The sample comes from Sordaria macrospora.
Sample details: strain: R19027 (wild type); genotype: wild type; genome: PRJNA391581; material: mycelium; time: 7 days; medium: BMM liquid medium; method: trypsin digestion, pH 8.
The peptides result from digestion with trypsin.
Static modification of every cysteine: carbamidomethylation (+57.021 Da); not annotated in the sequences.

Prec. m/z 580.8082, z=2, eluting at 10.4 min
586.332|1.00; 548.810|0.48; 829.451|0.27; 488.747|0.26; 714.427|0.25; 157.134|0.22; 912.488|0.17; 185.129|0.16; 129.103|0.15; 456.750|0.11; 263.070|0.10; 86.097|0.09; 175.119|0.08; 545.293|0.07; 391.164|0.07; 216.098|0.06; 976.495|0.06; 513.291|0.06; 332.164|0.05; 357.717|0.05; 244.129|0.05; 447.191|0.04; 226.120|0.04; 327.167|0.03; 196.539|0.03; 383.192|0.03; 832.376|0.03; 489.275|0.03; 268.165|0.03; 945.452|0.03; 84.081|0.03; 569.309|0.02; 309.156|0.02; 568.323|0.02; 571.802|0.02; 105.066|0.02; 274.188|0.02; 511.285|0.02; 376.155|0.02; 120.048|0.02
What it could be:
1. ALM(ox)DKPTNVR: very strong, 99%
Modified residues: oxidation on M3
Chemical formula: C48H85N15O16S
Calculated monoisotopic mass: 1159.6019 Da
Matched intensity: 91%
Source protein: Elongation factor 2 (SMACR_00852, A0A8S9A7J5)
Location: 11-20
Neutral mass: 1159.602 Da
Annotation: 84.081: immonium K-NH3, 86.097: immonium L/I, 157.134: a2+, 175.119: y1+, 185.129: b2+, 216.098: int TN, 244.129: int DK, 263.070: int M(ox)D, 268.165: b3-CH4SO+, 274.188: y2+, 332.164: b3+, 357.717: y6++, 376.155: int LM(ox)D, 383.192: b4-CH4SO+, 391.164: int M(ox)DK, 447.191: b4+, 456.750: y8-CH4SO++, 488.747: y8++, 489.275: y4+, 511.285: b5-CH4SO+, 513.291: y9-CH4SO++, 545.293: y9++, 548.810: precursor-CH4SO++, 568.323: y5-H2O+, 569.309: y5-NH3+, 571.802: precursor-H2O++, 586.332: y5+, 714.427: y6+, 829.451: y7+, 912.488: y8-CH4SO+, 976.495: y8+